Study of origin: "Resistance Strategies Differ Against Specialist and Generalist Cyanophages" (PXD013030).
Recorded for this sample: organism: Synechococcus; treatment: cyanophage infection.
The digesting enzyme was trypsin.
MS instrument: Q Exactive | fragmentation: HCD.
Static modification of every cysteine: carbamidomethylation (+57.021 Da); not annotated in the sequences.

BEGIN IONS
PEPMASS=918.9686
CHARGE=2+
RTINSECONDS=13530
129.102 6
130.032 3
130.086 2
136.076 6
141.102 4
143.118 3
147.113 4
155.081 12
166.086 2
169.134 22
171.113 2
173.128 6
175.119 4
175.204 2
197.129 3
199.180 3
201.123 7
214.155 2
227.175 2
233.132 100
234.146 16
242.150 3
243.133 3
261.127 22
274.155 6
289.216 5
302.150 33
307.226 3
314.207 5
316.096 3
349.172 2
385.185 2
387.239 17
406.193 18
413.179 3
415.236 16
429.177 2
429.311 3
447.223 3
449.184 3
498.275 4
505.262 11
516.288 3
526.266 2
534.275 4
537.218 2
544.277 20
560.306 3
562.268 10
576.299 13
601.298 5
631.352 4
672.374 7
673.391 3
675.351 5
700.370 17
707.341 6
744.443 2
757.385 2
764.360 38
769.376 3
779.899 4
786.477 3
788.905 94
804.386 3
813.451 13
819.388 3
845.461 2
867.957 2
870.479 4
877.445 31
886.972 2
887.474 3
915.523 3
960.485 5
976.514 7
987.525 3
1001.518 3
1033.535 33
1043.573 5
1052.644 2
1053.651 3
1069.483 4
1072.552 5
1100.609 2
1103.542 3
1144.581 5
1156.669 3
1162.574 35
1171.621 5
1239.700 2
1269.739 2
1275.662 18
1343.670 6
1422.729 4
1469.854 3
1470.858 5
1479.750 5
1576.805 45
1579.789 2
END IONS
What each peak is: y1-H2O = 129.10, y1-NH3 = 130.09, int IG-CO = 143.12, y1 = 147.11, int PG = 155.08, int IG = 171.11, b2-CH4SO = 197.13, a2 = 233.13, y2 = 234.15, int IE = 243.13, b2 = 261.13, int PGF = 302.15, y3 = 349.17, y4 = 406.19, int IPGF = 415.24, int GFIE = 447.22, b5-CH4SO = 498.28, y5 = 505.26, a5 = 534.28, int PGFIE = 544.28, b5 = 562.27, y6 = 576.30, int PGFIEG = 601.30, b6 = 675.35, y7 = 707.34, y8 = 764.36, y16-H2O²⁺ = 779.90, y16²⁺ = 788.91, y9 = 877.45, precursor-CH4SO²⁺ = 886.97, precursor-CH4SO²⁺ iso1 = 887.47, b9 = 960.49, y10 = 976.51, y11 = 1033.54, y12 = 1162.57, y13 = 1275.66, y14 = 1422.73, y15 = 1479.75, y16 = 1576.81
Candidate: M[Oxidation]IPGFIEGVIGMAVGDSK
How sure: near certain
Competing matches: nothing close
Molecular formula: C81H133N19O25S2 | Theoretical neutral mass: 1835.9161 Da | Error: +3.5 ppm | Bonds covered: 16 of 17 | Measured neutral mass: 1835.923 Da | Residues the ladder does not order: M1-I2